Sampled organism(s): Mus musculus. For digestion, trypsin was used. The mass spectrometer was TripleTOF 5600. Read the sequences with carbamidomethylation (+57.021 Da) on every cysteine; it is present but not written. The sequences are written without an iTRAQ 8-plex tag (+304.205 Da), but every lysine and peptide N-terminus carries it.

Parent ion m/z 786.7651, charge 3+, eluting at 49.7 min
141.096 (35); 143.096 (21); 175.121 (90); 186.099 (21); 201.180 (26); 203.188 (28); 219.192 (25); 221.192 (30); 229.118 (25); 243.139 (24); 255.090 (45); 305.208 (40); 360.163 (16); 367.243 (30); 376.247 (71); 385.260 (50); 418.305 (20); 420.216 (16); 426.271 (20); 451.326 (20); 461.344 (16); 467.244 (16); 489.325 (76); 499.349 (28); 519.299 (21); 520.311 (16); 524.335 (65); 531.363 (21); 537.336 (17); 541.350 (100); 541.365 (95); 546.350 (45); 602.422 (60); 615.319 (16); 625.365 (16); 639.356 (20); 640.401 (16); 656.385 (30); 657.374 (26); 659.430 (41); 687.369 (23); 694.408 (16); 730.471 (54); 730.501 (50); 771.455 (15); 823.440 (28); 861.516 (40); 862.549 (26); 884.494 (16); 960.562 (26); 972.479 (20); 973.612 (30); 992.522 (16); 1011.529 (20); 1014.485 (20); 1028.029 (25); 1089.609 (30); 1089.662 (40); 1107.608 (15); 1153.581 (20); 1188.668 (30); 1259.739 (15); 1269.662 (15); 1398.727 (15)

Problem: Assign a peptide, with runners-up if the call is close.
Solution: ALLQMVEVAGAAEDDPLRR 99%

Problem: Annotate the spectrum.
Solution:
175.12 y1
541.35 y4
656.39 y5
1269.66 y12
376.25 b1
489.33 b2
602.42 b3
730.47 b4
861.52 b5
1089.61 b7
1259.74 b9
524.34 y4-NH3
639.36 y5-NH3
1153.58 y11-NH3
461.34 a2
367.24 int. PLR

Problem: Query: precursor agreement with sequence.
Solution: The error is +2.3 ppm, given a calculated m/z of 786.7633.

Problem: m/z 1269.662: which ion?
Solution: What appears at m/z 1269.662 is y12, namely the last 12 residues (VAGAAEDDPLRR), charge 1+.

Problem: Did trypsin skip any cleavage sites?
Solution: Cleavage did not occur after R18; the total is 1.